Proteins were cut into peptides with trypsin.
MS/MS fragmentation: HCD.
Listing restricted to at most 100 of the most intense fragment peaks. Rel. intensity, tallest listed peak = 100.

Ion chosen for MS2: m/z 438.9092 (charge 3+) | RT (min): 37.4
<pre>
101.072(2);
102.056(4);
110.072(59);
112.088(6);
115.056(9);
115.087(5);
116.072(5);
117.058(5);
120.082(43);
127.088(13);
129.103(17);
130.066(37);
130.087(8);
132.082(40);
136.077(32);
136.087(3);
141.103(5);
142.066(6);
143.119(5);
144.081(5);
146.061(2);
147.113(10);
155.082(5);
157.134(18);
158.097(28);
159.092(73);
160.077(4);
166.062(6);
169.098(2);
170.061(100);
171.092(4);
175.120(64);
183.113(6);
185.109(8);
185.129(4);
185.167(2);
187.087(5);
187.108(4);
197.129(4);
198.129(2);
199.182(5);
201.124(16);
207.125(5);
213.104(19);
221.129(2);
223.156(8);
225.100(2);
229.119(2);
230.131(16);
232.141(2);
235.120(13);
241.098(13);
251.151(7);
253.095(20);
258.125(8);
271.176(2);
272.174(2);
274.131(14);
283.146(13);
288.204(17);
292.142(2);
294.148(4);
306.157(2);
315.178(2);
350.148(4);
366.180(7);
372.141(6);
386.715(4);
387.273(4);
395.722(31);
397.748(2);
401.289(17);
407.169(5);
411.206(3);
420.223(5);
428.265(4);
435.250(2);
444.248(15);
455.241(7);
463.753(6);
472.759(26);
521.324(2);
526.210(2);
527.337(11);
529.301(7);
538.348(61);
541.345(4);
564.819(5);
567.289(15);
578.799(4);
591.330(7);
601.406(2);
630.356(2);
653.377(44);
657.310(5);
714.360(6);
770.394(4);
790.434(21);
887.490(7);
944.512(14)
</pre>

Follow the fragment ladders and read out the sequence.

The uncharged mass of the precursor at m/z 438.9092 (3+) is 1313.706 Da.

y series | from C-terminus | start H2O + H+ (19.018):
y1 175.120: +156.102 = R
y2 288.204: +113.084 = L/I
y3 401.289: +113.085 = L/I
y4 538.348: +137.059 = H
y5 653.377: +115.029 = D
y6 790.434: +137.057 = H
y7 887.490: +97.056 = P
y8 944.512: +57.022 = G
Subtract the last y ion from the whole peptide (MH+): 370.20 = unidentified residues

Putting the steps together: <gap 370.20>GPHDHLLR. This is not a full sequence. L stands for leucine or isoleucine, which have the same mass.

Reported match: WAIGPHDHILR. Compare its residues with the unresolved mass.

370.20: WAI, 370.200 by calculation
Total: 1313.699 Da calculated, 1313.706 Da from the precursor.

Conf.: 99%
Peak labels: 175.120 (y1), 288.204 (y2), 401.289 (y3), 538.348 (y4), 653.377 (y5), 790.434 (y6), 395.722 (y6(2+)), 887.490 (y7), 444.248 (y7(2+)), 944.512 (y8), 472.759 (y8(2+)), 529.301 (y9(2+)), 564.819 (y10(2+)), 258.125 (b2), 271.176 (y2-17), 521.324 (y4-17), 386.715 (y6-18(2+)), 463.753 (y8-18(2+)), 230.131 (a2), 127.088 (int GP-28), 155.082 (int GP), 157.134 (int AI-28), 185.129 (int AI), 207.125 (int PH-28), 223.156 (int HI-28), 225.100 (int HD-28), 235.120 (int PH), 251.151 (int HI), 253.095 (int HD), 292.142 (int GPH), 350.148 (int PHD), 366.180 (int DHI), 407.169 (int GPHD), 110.072 (H immonium), 112.088 (R-17 immonium), 159.092 (W immonium)